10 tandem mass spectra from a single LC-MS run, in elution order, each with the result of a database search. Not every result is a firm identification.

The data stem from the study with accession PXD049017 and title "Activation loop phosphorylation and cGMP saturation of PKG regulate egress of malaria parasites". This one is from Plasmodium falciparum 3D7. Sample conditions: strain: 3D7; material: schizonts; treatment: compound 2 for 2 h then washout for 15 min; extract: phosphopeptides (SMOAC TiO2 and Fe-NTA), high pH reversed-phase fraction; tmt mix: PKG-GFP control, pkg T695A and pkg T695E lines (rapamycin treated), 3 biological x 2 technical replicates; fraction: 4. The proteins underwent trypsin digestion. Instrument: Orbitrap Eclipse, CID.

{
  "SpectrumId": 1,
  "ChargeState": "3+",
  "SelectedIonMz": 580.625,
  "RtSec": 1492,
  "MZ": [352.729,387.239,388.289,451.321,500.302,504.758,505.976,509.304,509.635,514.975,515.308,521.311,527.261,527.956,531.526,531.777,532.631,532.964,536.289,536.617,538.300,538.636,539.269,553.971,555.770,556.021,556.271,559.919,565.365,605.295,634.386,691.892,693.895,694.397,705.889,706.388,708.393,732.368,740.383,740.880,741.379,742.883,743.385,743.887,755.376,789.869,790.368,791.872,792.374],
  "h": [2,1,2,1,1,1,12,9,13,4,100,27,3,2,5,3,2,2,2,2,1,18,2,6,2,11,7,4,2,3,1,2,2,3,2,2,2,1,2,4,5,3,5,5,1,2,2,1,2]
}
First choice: [+304.2071]-RSRS[+79.9663]HS[+79.9663]NK[+304.2071], 0.70; else [+304.2071]-RS[+79.9663]RSHS[+79.9663]NK[+304.2071], 0.20
These differ only in where the modification sits.
From protein: RNA-binding protein, putative (PF3D7_1110400, Q8IIQ7) | Organism: Plasmodium falciparum
Ion assignments for the leading candidate:
b(3) 2+	352.729
b(4)-H3PO4 2+	387.239
y(1)	451.321
b(5) 2+	504.758
b(6)-H3PO4 2+	539.269
y(2)	565.365
y(3)-H3PO4	634.386
y(3)	732.368

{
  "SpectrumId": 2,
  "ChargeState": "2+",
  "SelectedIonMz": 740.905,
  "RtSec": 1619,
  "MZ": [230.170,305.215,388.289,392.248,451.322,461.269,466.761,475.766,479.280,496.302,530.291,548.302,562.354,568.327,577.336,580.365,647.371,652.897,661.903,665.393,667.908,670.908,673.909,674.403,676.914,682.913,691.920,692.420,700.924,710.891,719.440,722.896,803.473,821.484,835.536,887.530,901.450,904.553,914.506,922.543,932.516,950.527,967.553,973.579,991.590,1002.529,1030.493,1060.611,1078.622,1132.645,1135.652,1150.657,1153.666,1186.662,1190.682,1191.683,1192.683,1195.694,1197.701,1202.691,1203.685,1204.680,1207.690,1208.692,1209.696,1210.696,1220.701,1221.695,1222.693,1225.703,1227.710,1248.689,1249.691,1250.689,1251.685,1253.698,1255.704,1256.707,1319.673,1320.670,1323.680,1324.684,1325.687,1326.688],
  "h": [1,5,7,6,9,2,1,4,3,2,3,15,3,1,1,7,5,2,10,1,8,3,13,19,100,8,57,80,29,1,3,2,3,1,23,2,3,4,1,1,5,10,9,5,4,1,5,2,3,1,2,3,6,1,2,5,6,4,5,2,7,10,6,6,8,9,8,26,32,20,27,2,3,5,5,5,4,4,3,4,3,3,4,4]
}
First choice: [+304.2071]-SSS[+79.9663]VREK[+304.2071], 0.99
PTMs: a TMTpro tag on the N-terminus, phosphorylation on S3 and a TMTpro tag on K7 | Calculated mass: 1479.7944 Da | Bond coverage: 5 of 6 | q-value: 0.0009 | From protein: Nuclear polyadenylated RNA-binding protein NAB2, putative (PF3D7_0623100, C6KT67) | Organism: Plasmodium falciparum
Ion assignments:
whole tag	305.215
b(1)	392.248
y(1)	451.322
b(2)-H2O	461.269
b(6)-H3PO4 2+	466.761
b(2)	479.280
y(6)-H3PO4 2+	496.302
b(3)-H3PO4	548.302
y(2)-H2O	562.354
y(2)	580.365
b(4)-H3PO4	647.371
prec-H3PO4 2+	691.920
prec-H3PO4 2+ 13C	692.420
y(3)-NH3	719.440
b(5)-H3PO4	803.473
y(4)	835.536
b(5)	901.450
y(5)-H3PO4	904.553
b(6)-H3PO4	932.516
y(6)-H3PO4	991.590
y(5)	1002.529
b(6)	1030.493

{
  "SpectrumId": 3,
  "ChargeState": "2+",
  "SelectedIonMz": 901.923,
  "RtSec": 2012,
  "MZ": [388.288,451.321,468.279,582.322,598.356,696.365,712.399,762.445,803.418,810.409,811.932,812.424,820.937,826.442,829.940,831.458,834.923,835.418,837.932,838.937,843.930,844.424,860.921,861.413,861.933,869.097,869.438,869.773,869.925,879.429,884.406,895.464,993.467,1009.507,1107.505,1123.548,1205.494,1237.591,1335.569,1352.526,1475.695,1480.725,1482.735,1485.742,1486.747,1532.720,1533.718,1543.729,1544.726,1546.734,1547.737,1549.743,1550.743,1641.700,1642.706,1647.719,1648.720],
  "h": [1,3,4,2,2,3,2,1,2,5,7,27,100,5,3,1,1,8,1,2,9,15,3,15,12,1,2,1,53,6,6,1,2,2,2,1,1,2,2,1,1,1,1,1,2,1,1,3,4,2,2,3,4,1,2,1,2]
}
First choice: [+304.2071]-YNNNS[+79.9663]NNM[+15.9949]K[+304.2071], 0.90
PTMs: a TMTpro tag on the N-terminus, phosphorylation on S5, oxidation on M8 and a TMTpro tag on K9 | Calculated mass: 1801.8315 Da | Bond coverage: 8 of 8 | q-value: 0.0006 | From protein: phosphoinositide 5-phosphatase (PF3D7_0705500, Q8IC15) | Organism: Plasmodium falciparum
Ion assignments:
y(1)	451.321
b(1)	468.279
b(2)	582.322
y(2)	598.356
b(3)	696.365
y(3)	712.399
y(4)-CH4SO	762.445
b(4)	810.409
y(4)	826.442
prec-CH4SO 2+	869.925
b(5)-H3PO4	879.429
y(5)-H3PO4	895.464
b(6)-H3PO4	993.467
y(6)-H3PO4	1009.507
y(7)-H3PO4	1123.548
b(7)	1205.494
y(8)-H3PO4	1237.591
y(8)	1335.569
b(8)	1352.526

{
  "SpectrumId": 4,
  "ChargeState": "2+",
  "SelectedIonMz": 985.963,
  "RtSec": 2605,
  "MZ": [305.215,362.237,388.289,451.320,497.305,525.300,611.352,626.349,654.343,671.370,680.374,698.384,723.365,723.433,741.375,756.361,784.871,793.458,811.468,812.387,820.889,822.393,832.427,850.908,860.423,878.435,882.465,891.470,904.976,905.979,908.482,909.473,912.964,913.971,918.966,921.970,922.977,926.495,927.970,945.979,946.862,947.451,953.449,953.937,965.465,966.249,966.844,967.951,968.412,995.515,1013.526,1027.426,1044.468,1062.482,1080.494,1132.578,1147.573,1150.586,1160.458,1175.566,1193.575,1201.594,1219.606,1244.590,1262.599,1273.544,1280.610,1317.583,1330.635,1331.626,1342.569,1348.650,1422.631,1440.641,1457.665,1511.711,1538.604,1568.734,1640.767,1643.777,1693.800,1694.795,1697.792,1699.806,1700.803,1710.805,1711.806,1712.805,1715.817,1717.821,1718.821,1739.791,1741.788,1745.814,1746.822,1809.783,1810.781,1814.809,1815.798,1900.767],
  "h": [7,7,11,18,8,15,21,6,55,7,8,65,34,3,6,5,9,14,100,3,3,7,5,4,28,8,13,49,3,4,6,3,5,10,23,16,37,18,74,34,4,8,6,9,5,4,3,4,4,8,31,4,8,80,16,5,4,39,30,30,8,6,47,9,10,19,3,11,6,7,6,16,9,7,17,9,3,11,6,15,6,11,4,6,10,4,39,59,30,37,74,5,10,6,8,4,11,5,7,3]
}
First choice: [+304.2071]-GYESHS[+79.9663]DISC[+57.0215]K[+304.2071], 0.65; else [+304.2071]-GYES[+79.9663]HSDISC[+57.0215]K[+304.2071], 0.30
These differ only in where the modification sits.
From protein: Sox C-terminal domain-containing protein (PF3D7_1138000, Q8IHY4) | Organism: Plasmodium falciparum
Ion assignments for the leading candidate:
whole tag	305.215
b(1)	362.237
y(1)	451.320
a(2)	497.305
b(2)	525.300
y(2)	611.352
a(3)	626.349
b(3)	654.343
y(3)-H2O	680.374
y(3)	698.384
b(4)-H2O	723.365
b(4)	741.375
y(10)-H3PO4 2+	756.361
y(4)-H2O	793.458
y(4)	811.468
b(5)-H2O	860.423
b(5)	878.435
y(5)-H2O	908.482
y(5)-NH3	909.473
y(5)	926.495
b(6)-H3PO4	947.451
y(6)-H3PO4	995.515
b(6)-H2O	1027.426
b(7)-H3PO4	1062.482
y(7)-H3PO4	1132.578
b(7)	1160.458
b(8)-H3PO4	1175.566
y(8)-H3PO4	1219.606
b(9)-H3PO4	1262.599
b(8)	1273.544
y(8)	1317.583
b(9)-H2O	1342.569
y(9)-H3PO4	1348.650
b(10)-H3PO4	1422.631
y(10)-H3PO4	1511.711

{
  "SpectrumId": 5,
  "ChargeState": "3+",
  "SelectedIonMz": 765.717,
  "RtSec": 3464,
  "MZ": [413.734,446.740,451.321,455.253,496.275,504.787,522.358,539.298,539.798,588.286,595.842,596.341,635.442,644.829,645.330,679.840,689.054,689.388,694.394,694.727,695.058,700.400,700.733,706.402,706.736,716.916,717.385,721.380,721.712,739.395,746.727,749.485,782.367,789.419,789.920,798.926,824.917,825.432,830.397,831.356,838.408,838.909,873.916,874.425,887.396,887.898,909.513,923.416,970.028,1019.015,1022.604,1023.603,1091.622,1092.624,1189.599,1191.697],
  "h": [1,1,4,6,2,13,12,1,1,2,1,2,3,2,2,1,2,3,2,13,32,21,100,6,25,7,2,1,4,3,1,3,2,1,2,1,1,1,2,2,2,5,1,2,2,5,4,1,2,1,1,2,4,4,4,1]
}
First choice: [+304.2071]-NRNHT[+79.9663]VS[+79.9663]LC[+57.0215]NIAK[+304.2071], 0.99
PTMs: a TMTpro tag on the N-terminus, phosphorylation on T5, phosphorylation on S7, carbamidomethylation on C9 and a TMTpro tag on K13 | Calculated mass: 2294.1253 Da | Bond coverage: 8 of 12 | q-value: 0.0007 | From protein: Pv-fam-g protein (PF3D7_1455300, Q8IKS5) | Organism: Plasmodium falciparum
Ion assignments:
b(4) 2+	413.734
y(1)	451.321
b(6)-H3PO4 2+	504.787
y(2)	522.358
b(7)-H3PO4 2+	588.286
y(3)	635.442
y(4)	749.485
b(11)-H3PO4 2+	838.408
b(11) 2+	887.396
b(11) 2+ 13C	887.898
y(5)	909.513
y(6)	1022.604
y(6) 13C	1023.603
y(7)-H3PO4	1091.622
y(7)-H3PO4 13C	1092.624
y(7)	1189.599

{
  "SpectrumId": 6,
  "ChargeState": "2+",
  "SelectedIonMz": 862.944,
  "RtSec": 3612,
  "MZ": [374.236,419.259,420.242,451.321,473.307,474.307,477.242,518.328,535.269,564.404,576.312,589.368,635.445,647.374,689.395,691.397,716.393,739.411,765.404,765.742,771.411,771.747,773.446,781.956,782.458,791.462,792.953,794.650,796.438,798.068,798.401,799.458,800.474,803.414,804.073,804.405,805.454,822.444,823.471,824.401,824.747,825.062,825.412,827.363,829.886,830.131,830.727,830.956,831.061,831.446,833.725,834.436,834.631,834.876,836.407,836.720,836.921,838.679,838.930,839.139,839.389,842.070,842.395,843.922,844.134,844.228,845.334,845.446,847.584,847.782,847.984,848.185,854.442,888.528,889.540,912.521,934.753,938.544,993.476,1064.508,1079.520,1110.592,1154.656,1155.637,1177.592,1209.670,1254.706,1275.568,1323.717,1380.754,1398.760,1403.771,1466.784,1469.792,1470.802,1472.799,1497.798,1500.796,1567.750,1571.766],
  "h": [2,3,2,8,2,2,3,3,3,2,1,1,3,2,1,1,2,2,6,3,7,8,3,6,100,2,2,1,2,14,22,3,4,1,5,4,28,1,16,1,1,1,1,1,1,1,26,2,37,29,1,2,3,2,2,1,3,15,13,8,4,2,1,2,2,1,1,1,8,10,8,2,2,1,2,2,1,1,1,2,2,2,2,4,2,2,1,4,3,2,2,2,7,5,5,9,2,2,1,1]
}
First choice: [+304.2071]-NVES[+79.9663]M[+15.9949]EALK[+304.2071], 0.90
PTMs: a TMTpro tag on the N-terminus, phosphorylation on S4, oxidation on M5 and a TMTpro tag on K9 | Calculated mass: 1723.8713 Da | Bond coverage: 6 of 8 | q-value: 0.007 | From protein: PUB domain-containing protein, putative (PF3D7_0813500, Q8IAX1) | Organism: Plasmodium falciparum
Ion assignments:
y(4)-NH3 2+	374.236
b(1)	419.259
y(1)	451.321
b(2)	518.328
y(2)	564.404
y(3)	635.445
b(3)	647.374
b(4)-H3PO4	716.393
prec-NH3 2+	854.442

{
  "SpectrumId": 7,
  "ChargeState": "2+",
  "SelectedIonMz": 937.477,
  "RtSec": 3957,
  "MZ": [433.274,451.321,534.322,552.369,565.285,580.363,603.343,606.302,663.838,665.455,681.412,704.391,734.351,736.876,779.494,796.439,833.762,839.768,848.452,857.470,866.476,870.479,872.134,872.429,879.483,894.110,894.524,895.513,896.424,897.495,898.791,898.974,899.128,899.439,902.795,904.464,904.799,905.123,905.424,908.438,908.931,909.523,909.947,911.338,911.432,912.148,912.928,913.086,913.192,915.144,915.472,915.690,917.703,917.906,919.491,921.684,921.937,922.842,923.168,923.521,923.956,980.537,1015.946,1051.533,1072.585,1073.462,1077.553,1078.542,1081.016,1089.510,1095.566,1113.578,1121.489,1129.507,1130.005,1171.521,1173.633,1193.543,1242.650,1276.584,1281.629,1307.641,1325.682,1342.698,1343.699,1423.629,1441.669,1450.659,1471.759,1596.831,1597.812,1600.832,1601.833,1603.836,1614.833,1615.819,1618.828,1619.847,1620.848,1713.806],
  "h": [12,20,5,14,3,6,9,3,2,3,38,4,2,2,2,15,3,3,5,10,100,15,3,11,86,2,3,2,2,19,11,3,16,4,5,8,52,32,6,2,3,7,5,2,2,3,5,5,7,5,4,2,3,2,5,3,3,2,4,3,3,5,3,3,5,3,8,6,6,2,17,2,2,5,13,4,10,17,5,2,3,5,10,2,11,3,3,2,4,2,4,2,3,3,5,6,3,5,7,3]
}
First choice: [+304.2071]-QTS[+79.9663]TYIDTEK[+304.2071], 0.95
PTMs: a TMTpro tag on the N-terminus, phosphorylation on S3 and a TMTpro tag on K10 | Calculated mass: 1872.9367 Da | Bond coverage: 9 of 9 | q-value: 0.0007
Ion assignments:
b(1)	433.274
y(1)	451.321
b(2)	534.322
y(2)	580.363
b(3)-H3PO4	603.343
y(3)	681.412
b(4)-H3PO4	704.391
y(4)	796.439
y(5)	909.523
b(6)-H3PO4	980.537
y(6)	1072.585
b(7)-H3PO4	1095.566
y(7)	1173.633
b(7)	1193.543
y(8)-H3PO4	1242.650
b(8)-H2O	1276.584
y(9)-H3PO4	1343.699
b(9)	1423.629
y(9)	1441.669

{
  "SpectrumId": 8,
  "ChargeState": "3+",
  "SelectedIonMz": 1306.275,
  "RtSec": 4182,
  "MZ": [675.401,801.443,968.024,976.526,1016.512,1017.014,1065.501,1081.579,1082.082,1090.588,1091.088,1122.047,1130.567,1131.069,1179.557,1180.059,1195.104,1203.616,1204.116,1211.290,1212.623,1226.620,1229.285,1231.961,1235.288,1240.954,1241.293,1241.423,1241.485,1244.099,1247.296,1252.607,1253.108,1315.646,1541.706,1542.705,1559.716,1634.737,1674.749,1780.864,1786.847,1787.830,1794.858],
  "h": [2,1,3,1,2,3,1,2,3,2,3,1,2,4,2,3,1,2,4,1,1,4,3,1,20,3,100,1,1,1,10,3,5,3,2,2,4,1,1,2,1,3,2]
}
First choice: [+304.2071]-LQEGS[+79.9663]VC[+57.0215]RS[+79.9663]TK[+304.2071]DIDEDNYNNEETK[+304.2071], 0.55; else [+304.2071]-LQEGS[+79.9663]VC[+57.0215]RST[+79.9663]K[+304.2071]DIDEDNYNNEETK[+304.2071], 0.30; else [+304.2071]-LQEGSVC[+57.0215]RS[+79.9663]T[+79.9663]K[+304.2071]DIDEDNYNNEETK[+304.2071], 0.05
These differ only in where the modification sits.
From protein: RNA-binding protein, putative (PF3D7_1004400, Q8IJZ3) | Organism: Plasmodium falciparum
Ion assignments for the leading candidate:
b(3)	675.401
b(5)-H3PO4	801.443
b(12)-H3PO4 2+	1016.512
b(12)-H3PO4 2+ 13C	1017.014
b(12) 2+	1065.501
b(13) 2+	1122.047
b(14)-H3PO4 2+	1130.567
b(14)-H3PO4 2+ 13C	1131.069
b(14) 2+	1179.557
b(14) 2+ 13C	1180.059
b(16)-H3PO4 2+	1252.607
y(16)-H3PO4 2+	1253.108
y(8)	1315.646
y(10)-H2O	1541.706
y(10)-H2O 13C	1542.705
y(10)	1559.716
y(11)	1674.749
y(12)	1787.830

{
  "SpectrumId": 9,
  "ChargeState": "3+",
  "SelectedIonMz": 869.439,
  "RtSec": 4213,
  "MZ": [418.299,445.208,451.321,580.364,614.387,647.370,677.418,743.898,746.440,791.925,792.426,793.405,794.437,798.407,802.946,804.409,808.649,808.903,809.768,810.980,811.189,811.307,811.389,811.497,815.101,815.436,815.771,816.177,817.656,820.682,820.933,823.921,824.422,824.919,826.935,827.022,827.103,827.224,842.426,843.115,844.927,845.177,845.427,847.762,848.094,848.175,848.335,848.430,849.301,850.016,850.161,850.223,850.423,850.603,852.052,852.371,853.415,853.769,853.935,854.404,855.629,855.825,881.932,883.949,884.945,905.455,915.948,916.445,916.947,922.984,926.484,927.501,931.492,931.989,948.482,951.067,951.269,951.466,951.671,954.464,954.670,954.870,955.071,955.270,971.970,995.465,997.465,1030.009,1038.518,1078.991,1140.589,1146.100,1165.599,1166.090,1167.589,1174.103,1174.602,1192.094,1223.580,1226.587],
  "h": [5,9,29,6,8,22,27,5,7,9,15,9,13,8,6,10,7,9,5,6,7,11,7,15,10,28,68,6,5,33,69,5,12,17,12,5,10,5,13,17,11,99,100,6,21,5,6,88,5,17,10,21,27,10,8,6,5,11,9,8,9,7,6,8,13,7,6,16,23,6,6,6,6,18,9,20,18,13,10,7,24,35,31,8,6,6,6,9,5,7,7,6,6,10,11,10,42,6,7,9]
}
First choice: [+304.2071]-LNDEENMK[+304.2071]S[+79.9663]NEYK[+304.2071], 0.90
PTMs: a TMTpro tag on the N-terminus, a TMTpro tag on K8, phosphorylation on S9 and a TMTpro tag on K13 | Calculated mass: 2605.2917 Da | Bond coverage: 7 of 12 | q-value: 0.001 | From protein: Sox C-terminal domain-containing protein (PF3D7_1138000, Q8IHY4) | Organism: Plasmodium falciparum
Ion assignments:
b(1)	418.299
y(1)	451.321
y(2)	614.387
b(3)	647.370
b(8) 2+	791.925
b(8) 2+ 13C	792.426
y(8)-H2O 2+	842.426
b(5)	905.455
y(9) 2+	915.948
y(10)-H3PO4 2+	931.492
y(10)-NH3 2+	971.970

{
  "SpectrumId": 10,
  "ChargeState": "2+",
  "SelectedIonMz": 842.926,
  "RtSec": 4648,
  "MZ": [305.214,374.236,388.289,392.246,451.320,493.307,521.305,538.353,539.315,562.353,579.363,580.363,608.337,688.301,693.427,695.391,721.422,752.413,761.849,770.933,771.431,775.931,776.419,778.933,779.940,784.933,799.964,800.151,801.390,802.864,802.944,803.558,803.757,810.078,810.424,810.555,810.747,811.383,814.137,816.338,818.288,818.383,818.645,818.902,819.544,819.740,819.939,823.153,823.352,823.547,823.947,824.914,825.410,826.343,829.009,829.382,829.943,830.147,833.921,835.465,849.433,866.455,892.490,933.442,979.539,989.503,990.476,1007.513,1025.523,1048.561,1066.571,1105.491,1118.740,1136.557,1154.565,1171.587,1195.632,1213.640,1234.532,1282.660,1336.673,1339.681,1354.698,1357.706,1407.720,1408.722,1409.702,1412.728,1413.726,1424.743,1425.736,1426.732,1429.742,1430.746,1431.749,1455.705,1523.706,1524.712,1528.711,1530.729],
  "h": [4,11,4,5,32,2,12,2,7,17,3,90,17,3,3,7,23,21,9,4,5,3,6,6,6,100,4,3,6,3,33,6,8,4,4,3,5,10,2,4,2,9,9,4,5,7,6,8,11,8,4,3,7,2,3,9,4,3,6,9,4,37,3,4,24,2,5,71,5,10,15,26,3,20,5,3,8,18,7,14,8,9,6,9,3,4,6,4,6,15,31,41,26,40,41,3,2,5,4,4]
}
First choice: [+304.2071]-S[+79.9663]FSINGDEK[+304.2071], 0.90; else [+304.2071]-SFS[+79.9663]INGDEK[+304.2071], 0.10
These differ only in where the modification sits.
PTMs: a TMTpro tag on the N-terminus, phosphorylation on S1 and a TMTpro tag on K9 | Calculated mass: 1683.8366 Da | Bond coverage: 8 of 8 | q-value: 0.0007 | From protein: Rhomboid-like protease (PF3D7_0506900, Q8I433) | Organism: Plasmodium falciparum
Ion assignments for the leading candidate:
whole tag	305.214
y(1)	451.320
b(2)-H3PO4	521.305
y(2)-H2O	562.353
y(2)	580.363
b(3)-H3PO4	608.337
b(3)-H2O	688.301
y(3)	695.391
b(4)-H3PO4	721.422
y(4)	752.413
b(4)-H2O	801.390
prec-H2O 2+	833.921
b(5)-H3PO4	835.465
y(5)-NH3	849.433
y(5)	866.455
b(6)-H3PO4	892.490
b(5)	933.442
y(6)	979.539
b(7)-H3PO4	1007.513
y(7)-H2O	1048.561
y(7)	1066.571
b(7)	1105.491
b(8)-H3PO4	1136.557
y(8)-H2O	1195.632
y(8)	1213.640
b(8)	1234.532